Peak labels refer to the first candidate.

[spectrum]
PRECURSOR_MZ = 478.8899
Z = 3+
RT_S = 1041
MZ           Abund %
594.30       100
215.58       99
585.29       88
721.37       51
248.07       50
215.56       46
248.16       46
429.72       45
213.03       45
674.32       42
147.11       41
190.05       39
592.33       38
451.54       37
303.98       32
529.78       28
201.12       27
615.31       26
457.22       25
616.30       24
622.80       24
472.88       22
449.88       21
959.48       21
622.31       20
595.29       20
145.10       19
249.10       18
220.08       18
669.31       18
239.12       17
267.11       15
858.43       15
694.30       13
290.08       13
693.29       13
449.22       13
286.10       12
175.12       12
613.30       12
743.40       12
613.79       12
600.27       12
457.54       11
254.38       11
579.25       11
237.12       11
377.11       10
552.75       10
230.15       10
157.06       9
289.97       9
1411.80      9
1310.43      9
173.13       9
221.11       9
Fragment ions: 147.11 [y1 +K]; 248.16 [y2 +T]; 592.33 [y6]; 721.37 [y7 +E]; 858.43 [y8 +H]; 429.72 [y8++]; 959.48 [y9 +T]; 529.78 [y10++ +V]; 594.30 [y11++ +E]; 674.32 [y12++ +C(cam)]; 449.88 [y12+++]; 248.07 [b2 +SC(cam)]; 377.11 [b3 +E]; 230.15 [y2-H2O]; 585.29 [y11-H2O++]; 220.08 [a2]; 173.13 [VT-CO internal]; 201.12 [VT internal]; 221.11 [TH-H2O internal]; 239.12 [TH internal]; 249.10 [HE-H2O internal]; 267.11 [HE internal]; 290.08 [C(cam)E internal]
Top hit: SC(cam)EVTHEGSTVTK, very strong
Theoretical neutral mass: 1433.6457 Da | Explained intensity: 51% | Backbone bonds with an ion: 9 of 12 | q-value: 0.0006 | Precursor neutral mass: 1433.648 Da | Termini: one end was not made by the enzyme | Order not shown by the fragments: G8-V11

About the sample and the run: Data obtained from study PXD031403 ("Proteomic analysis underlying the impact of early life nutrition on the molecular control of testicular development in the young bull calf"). Organism of origin: Bos taurus. Conditions of this sample: material: testes parenchyma. Cleaved with trypsin. Mass spectrometer: Q Exactive. Fragmentation method: HCD.